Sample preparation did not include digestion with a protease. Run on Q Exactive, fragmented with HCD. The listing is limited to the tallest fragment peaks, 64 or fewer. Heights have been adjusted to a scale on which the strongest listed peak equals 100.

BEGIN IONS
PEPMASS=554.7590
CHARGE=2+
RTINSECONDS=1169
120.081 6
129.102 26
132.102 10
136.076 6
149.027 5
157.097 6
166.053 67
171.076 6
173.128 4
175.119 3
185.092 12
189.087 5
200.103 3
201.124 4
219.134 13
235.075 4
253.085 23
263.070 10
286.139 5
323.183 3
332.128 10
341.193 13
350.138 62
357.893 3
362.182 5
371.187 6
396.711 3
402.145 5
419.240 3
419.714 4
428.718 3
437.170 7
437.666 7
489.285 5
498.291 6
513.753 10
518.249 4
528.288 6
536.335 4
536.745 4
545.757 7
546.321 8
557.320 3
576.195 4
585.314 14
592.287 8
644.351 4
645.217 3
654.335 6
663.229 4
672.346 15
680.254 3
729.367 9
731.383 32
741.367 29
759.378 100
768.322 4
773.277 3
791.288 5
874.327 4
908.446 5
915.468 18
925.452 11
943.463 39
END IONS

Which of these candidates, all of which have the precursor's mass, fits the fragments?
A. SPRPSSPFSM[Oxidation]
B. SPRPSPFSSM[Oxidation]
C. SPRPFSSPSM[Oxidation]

Choose C, SPRPFSSPSM[Oxidation]. Ion matches (b and y): 7 for A, 7 for B and 12 for C.

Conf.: very high
Identified fragments:
- y1, 166.053
- y2, 253.085
- y3, 350.138
- y4, 437.170
- y7, 768.322
- b2, 185.092
- b3, 341.193
- b5, 585.314
- b6, 672.346
- b7, 759.378
- b8^2, 428.718
- b9, 943.463
- y2-CH4SO, 189.087
- y2-H2O, 235.075
- y3-CH4SO, 286.139
- y3-H2O, 332.128
- b3-H2O, 323.183
- b6-H2O, 654.335
- b7-H2O, 741.367
- b7-H2O^2, 371.187
- b8-H2O^2, 419.714
- b9-H2O, 925.452
- a2, 157.097
- a5, 557.320
- a6, 644.351
- a7, 731.383
- a9, 915.468
- p-H2O^2, 545.757
- imm F, 120.081